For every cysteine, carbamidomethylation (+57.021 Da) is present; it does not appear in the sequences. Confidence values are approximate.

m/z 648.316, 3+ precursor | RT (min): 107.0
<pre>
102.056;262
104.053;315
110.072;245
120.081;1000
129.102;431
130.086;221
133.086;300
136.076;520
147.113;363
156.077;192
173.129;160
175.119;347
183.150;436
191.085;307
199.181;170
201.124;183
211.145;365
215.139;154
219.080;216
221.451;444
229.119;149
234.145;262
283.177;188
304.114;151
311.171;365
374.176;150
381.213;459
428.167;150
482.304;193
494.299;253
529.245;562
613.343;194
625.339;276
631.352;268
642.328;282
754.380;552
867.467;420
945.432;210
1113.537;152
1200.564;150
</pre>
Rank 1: M(ox)APGGVITSDMIEMIFSK 99%
Chemical formula: C84H139N19O27S3
Intensity explained: 63%
Cleavages seen: 13 of 17
Protein match: Importin subunit alpha-5 (KPNA1, P52294)
Location: 77-94
Organism: Homo sapiens
Observed mass: 1941.926 Da
Order taken from the database: M1-A2, P3-V6
Marked peaks:
* 102.06 = Imm-E
* 104.05 = Imm-M
* 120.08 = Imm-F
* 129.10 = y1-H2O
* 130.09 = y1-NH3
* 147.11 = y1
* 191.09 = a2
* 215.14 = internal IT
* 219.08 = b2
* 234.15 = y2
* 304.11 = internal TSD
* 311.17 = internal PGGV
* 374.18 = internal MIE
* 381.21 = y3
* 494.30 = y4
* 529.25 = b6
* 625.34 = y5
* 642.33 = b7
* 754.38 = y6
* 867.47 = y7
* 945.43 = b10
* 1113.54 = y9
* 1200.56 = y10

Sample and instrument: organism=Homo sapiens. The sample: material: bladder tissue; method: LC-MS/MS, Q Exactive HF. The peptide ions were fragmented by HCD.